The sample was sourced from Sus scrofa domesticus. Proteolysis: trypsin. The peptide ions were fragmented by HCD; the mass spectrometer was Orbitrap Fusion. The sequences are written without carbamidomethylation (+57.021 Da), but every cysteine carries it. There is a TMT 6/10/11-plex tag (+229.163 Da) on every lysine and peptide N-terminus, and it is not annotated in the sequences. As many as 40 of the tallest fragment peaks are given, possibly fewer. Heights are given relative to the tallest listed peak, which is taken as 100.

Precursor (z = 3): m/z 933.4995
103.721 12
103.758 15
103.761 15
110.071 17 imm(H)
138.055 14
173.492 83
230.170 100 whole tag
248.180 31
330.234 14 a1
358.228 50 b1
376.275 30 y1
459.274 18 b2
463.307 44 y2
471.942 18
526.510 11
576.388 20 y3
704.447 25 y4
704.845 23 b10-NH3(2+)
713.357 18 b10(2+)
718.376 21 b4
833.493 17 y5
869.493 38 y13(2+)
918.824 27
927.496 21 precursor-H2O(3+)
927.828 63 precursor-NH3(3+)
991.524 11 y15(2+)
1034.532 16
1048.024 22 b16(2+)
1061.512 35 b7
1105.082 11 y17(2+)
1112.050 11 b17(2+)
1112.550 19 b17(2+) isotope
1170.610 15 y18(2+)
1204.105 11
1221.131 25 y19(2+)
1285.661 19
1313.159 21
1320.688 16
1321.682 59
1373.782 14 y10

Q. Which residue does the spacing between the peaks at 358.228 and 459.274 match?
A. The residue mass of threonine (T) is 101.048, which matches the gap of 101.046.

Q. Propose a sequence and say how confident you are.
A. {"QTMQVDEHARPQTTLEQLSK": "near certain"}

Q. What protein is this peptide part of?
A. Acetyl-CoA acyltransferase 2 (ACAA2, A0A8D0NUH5), residues 215 to 234.

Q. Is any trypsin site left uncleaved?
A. Count: 0.